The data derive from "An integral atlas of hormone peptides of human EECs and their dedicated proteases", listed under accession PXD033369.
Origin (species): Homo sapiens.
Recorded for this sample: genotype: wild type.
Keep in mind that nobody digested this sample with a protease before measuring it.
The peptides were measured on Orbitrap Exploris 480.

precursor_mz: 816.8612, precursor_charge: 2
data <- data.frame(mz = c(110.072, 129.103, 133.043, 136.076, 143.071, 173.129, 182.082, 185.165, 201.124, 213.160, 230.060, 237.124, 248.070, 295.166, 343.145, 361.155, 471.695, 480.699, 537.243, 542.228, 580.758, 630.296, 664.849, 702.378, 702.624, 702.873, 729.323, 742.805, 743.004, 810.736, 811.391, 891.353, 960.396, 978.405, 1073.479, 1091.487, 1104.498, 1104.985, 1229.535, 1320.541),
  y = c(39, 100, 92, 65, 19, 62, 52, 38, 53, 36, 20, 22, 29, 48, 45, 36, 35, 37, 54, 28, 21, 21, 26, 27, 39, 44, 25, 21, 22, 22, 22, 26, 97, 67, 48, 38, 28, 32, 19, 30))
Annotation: 960.396: b8-H2O | 133.043: imm(C(cam)) | 978.405: b8 | 136.076: imm(Y) | 182.082: y1 | 295.166: y2 | 1073.479: b9-H2O | 343.145: internal-SIC[Carbamidomethyl]-H2O | 185.165: a2 | 1091.487: b9 | 213.160: b2 | 361.155: internal-SIC[Carbamidomethyl] | 1320.541: b11-H2O | 542.228: y4 | 630.296: b5
First choice: IVEQC[Carbamidomethyl]C[Carbamidomethyl]TSIC[Carbamidomethyl]SLY, 99%
Elemental formula: C67H109N17O24S3
Precursor mass error: +5.2 ppm
Cleavages seen: 6 of 12
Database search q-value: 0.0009
Species: Homo sapiens